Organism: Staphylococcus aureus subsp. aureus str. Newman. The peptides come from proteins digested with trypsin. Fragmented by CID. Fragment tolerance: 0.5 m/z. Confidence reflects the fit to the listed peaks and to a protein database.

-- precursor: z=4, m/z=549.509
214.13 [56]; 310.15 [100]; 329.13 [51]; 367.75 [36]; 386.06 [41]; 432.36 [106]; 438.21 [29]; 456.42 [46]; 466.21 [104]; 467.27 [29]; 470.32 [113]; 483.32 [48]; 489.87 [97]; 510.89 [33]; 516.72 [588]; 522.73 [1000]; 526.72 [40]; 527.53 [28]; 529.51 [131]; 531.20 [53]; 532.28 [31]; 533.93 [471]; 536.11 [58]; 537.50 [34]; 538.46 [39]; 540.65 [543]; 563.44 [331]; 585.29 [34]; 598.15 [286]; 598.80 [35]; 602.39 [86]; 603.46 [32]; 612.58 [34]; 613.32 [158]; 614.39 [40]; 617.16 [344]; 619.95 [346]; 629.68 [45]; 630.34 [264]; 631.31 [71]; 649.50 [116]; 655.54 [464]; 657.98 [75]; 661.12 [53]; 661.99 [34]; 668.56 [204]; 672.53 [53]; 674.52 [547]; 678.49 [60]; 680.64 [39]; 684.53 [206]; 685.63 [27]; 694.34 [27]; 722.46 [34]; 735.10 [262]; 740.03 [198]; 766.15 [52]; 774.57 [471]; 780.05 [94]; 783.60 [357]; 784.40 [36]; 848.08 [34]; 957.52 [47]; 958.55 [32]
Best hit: (+57.02)-VGDGPFPTELFDEDGHHIR - 85%
Share of listed intensity explained: 45%
Backbone bonds with an ion: 13 of 18
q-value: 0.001
Observed mass: 2194.007 Da
Order not shown by the fragments: V1-G2, E13-D14, G15-I18
Explained peaks: b(2) 214.13, y(5)^2 310.15, b(3) 329.13, b(4) 386.06, y(7)^2 432.36, b(9)-H2O^2 470.32, b(5) 483.32, y(8)^2 489.87, y(13)^3 522.73, y(9)^2 563.44, y(5)-NH3 or a(6) 602.39, y(10)^2 619.95, b(6) 630.34, b(6) M+1 631.31, b(18)^3 674.52, y(11)^2 684.53, y(12)^2 735.10, b(14)-H2O^2 780.05, y(13)^2 783.60, b(9) 957.52, b(9) M+1 958.55